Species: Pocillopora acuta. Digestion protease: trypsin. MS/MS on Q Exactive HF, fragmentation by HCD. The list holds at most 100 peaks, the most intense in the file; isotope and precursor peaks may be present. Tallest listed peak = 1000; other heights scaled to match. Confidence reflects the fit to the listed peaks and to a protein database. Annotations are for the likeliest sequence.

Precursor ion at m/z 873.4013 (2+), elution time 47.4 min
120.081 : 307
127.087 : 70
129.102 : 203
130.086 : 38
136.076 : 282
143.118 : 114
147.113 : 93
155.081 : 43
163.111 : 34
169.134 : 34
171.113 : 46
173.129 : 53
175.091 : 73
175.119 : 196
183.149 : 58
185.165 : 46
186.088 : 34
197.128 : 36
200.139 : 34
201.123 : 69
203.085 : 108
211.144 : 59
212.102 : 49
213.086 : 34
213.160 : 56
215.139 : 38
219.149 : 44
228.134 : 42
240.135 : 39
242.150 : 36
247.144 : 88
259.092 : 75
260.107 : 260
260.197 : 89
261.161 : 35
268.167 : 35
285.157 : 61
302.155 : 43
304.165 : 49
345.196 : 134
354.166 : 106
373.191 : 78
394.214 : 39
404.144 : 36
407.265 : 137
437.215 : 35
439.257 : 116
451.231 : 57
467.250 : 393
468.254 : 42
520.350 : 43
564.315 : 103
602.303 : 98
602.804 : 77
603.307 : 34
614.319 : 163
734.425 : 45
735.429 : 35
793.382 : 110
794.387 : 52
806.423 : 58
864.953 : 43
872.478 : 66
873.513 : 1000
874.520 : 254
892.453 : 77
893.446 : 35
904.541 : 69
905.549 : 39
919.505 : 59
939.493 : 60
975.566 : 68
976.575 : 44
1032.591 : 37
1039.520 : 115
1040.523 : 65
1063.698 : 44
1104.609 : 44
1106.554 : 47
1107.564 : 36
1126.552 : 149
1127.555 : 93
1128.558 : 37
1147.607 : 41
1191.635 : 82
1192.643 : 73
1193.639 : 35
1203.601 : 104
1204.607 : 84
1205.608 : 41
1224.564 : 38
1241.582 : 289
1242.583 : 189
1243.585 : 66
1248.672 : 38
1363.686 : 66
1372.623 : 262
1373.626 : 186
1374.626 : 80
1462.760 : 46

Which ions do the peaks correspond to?
175.119: y1 | 304.165: y2 | 451.231: y3 | 203.085: b2 | 260.107: b3 | 373.191: b4 | 175.091: a2 | 345.196: a4 | 120.081: imm(F)

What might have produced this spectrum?
AMGIM(+15.99)NSFVNDVFER 99%

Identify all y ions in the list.
y1, y2 and y3.

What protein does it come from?
Histone H4 (PMEA_00023998, A0AAU9XJ18, Pocillopora meandrina), residues 250 to 264 (other genes whose proteins hold it: 10).